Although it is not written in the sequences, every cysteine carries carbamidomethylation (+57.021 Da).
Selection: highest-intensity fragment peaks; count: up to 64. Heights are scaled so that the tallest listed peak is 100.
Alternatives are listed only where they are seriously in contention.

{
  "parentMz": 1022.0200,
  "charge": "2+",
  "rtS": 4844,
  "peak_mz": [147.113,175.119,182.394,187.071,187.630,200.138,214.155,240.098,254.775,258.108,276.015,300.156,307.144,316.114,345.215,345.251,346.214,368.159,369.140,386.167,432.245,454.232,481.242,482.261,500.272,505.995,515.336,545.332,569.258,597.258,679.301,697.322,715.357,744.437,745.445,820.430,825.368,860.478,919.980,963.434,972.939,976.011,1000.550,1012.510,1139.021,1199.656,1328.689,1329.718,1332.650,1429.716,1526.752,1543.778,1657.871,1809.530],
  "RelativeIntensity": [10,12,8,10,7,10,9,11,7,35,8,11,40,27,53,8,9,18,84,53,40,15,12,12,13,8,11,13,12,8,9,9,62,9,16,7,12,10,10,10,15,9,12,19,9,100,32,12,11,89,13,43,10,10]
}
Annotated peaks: y1 +K (147.113); y3 +PT (345.215); y4 +S (432.245); y5 +L (545.332); y7 +TV (745.445); y8 +D (860.478); y11 +PLE (1199.656); y12 +E (1328.689); y13 +T (1429.716); y14 +N (1543.778); b2 +QE (258.108); b3 +Q (386.167); y14-17 (1526.752); y15-17(2+) (820.430); b2-18 (240.098); b3-18 (368.159); b3-17 (369.140); b4-18 (481.242); b6-17 (697.322); b7-18 (825.368); prec-18(2+) (1012.510)
Interpretation: QEQINTEPLEDTVLSPTK picked at isotope +1
Probability: 90%
PTMs: none | Molecular formula: C87H144N22O34 | Matched intensity: 61% | Bond coverage: 12 of 17 | Precursor neutral mass: 2042.025 Da (M+1 peak)

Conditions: The material is from Homo sapiens. The sample: material: erythroid cells differentiated from umbilical cord blood; fraction: SCX fraction 2; method: label-free, Q Exactive. Digestion: trypsin. Fragmentation = HCD.